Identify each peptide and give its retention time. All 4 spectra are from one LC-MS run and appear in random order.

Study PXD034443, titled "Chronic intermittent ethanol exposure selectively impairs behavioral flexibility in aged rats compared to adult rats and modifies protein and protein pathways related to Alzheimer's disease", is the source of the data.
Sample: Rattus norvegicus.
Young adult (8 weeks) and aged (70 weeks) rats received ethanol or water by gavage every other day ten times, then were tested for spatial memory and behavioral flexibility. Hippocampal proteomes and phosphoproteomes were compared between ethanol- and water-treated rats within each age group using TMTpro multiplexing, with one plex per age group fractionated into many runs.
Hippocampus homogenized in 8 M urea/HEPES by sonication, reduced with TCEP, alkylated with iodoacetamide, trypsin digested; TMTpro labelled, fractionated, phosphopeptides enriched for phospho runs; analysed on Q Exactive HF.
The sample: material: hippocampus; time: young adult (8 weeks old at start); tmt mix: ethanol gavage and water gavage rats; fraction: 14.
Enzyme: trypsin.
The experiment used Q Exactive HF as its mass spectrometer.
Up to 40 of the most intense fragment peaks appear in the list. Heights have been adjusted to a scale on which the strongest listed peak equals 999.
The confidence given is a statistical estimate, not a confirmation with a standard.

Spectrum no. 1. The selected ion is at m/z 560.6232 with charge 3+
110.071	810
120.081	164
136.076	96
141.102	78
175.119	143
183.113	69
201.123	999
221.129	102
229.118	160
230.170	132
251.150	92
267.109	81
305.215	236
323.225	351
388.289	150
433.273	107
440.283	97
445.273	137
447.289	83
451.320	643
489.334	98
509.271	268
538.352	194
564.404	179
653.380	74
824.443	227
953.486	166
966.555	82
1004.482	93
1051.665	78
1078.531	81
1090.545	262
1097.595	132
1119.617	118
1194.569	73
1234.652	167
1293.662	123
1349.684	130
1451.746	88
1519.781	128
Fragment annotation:
mz,ion
451.32,y1 +K[TMTpro]
538.35,y2 +S
653.38,y3 +D
824.44,y5 +GN
953.49,y6 +E
1090.55,y7 +H
1451.75,y10 +TFL
229.12,b2 +DL
201.12,a2
251.15,internal LH
267.11,internal HE
110.07,immonium H
120.08,immonium F
305.22,whole tag
Candidate peptides: {"DLTFLHEGNDSK[TMTpro]": "99%"}
Retention time: 52.1 min

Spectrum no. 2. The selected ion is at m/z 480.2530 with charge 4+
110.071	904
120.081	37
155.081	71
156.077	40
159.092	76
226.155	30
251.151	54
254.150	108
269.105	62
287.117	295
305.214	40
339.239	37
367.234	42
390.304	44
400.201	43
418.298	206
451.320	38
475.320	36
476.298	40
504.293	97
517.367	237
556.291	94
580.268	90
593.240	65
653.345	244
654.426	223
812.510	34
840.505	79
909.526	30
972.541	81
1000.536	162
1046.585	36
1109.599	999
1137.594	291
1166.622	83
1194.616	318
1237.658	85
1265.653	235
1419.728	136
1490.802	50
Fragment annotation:
mz,ion
287.12,y2 +HM
400.20,y3 +I
556.29,y5 +GV
653.35,y6 +P
418.30,b1 +[TMTpro]-L
517.37,b2 +V
654.43,b3 +H
840.51,b4 +W
1000.54,b5 +C[Carbamidomethyl]
1137.59,b6 +H
1194.62,b7 +G
1265.65,b8 +A
1419.73,b10 +PG
269.11,y2-H2O
390.30,a1
812.51,a4
972.54,a5
1109.60,a6
1166.62,a7
1237.66,a8
155.08,internal PG
251.15,internal IH
254.15,internal PGV
367.23,internal PGVI
504.29,internal PGVIH
110.07,immonium H
159.09,immonium W
305.21,whole tag
Candidate peptides: {"[TMTpro]-LVHWC[Carbamidomethyl]HGAPGVIHM": "99%"}
Retention time: 56.6 min

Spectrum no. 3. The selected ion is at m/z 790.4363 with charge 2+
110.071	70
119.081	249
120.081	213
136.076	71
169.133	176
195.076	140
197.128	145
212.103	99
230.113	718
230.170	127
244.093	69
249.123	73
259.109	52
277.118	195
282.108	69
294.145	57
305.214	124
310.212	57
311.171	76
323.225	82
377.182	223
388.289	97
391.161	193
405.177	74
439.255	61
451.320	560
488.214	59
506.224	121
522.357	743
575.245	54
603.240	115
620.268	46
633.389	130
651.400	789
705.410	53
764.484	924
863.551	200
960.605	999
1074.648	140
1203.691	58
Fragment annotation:
mz,ion
451.32,y1 +K[TMTpro]
522.36,y2 +A
651.40,y3 +E
764.48,y4 +L
863.55,y5 +V
960.61,y6 +P
1074.65,y7 +N
1203.69,y8 +E
230.11,b2 +TQ
377.18,b3 +F
506.22,b4 +E
620.27,b5 +N
633.39,y3-H2O
212.10,b2-H2O
488.21,b4-H2O
603.24,b5-NH3
169.13,internal PV-CO
197.13,internal PV
244.09,internal EN
249.12,internal FE-CO
259.11,internal FE-H2O
277.12,internal FE
310.21,internal PVL
311.17,internal NPV
391.16,internal FEN
405.18,internal QFE
439.26,internal PVLE
120.08,immonium F
305.21,whole tag
Candidate peptides: {"TQFENPVLEAK[TMTpro]": "99%"}
Retention time: 58.9 min

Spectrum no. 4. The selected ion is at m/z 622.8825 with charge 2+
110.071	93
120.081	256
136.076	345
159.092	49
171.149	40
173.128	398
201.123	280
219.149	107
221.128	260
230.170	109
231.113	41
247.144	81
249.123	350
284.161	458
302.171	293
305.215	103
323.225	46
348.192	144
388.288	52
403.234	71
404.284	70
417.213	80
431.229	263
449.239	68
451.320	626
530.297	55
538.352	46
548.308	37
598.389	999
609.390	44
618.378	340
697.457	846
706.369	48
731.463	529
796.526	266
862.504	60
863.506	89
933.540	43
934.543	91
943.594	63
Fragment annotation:
mz,ion
451.32,y1 +K[TMTpro]
598.39,y2 +F
697.46,y3 +V
796.53,y4 +V
943.59,y5 +F
201.12,b2 +SI
302.17,b3 +T
449.24,b4 +F
548.31,b5 +V
284.16,b3-H2O
431.23,b4-H2O
530.30,b5-H2O
173.13,a2
219.15,internal FV-CO
221.13,internal TF-CO
231.11,internal TF-H2O
247.14,internal FV
249.12,internal TF
348.19,internal TFV
120.08,immonium F
305.22,whole tag
Candidate peptides: {"SITFVVFK[TMTpro]": "99%"}
Retention time: 79.4 min